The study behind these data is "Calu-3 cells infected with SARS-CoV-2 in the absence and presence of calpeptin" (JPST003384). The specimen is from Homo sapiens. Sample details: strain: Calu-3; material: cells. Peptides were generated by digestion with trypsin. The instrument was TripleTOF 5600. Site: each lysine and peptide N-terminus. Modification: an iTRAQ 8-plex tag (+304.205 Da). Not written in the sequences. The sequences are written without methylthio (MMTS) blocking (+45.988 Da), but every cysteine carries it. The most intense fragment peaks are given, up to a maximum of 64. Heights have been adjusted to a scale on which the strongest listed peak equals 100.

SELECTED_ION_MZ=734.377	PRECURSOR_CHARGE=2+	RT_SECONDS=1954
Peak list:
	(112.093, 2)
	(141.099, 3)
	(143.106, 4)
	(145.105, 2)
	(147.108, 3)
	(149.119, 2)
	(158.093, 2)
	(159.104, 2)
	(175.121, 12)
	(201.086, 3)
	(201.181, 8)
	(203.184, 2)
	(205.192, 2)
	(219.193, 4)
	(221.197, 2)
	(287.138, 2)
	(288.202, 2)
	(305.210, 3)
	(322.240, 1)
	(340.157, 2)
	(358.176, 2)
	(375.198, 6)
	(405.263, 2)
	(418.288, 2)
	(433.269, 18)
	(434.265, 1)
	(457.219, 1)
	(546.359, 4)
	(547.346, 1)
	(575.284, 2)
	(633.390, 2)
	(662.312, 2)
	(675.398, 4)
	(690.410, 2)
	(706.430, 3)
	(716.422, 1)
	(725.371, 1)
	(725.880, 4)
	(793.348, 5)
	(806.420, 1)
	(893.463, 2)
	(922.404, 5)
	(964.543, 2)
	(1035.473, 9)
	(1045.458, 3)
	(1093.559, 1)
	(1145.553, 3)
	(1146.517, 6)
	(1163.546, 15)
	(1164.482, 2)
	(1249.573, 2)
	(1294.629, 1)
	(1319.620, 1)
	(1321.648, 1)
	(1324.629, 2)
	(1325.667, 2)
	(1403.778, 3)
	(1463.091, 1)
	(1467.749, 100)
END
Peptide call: QLEMSAEAER
ID confidence: 99%
Modifications: only the fixed ones
Share of listed intensity explained: 61%
Backbone bonds with an ion: 7 of 9
Neutral mass: 1466.739 Da
Ions assigned: 1467.749 parent+, 433.269 b1+, 175.121 y1+, 1035.473 y9+, 375.198 y3+, 793.348 y7+, 922.404 y8+, 546.359 b2+, 675.398 b3+, 662.312 y6+, 893.463 b5+, 158.093 y1-NH3+, 358.176 y3-NH3+, 287.138 y2-NH3+, 575.284 y5+, 725.371 parent-H2O++, 1093.559 b7+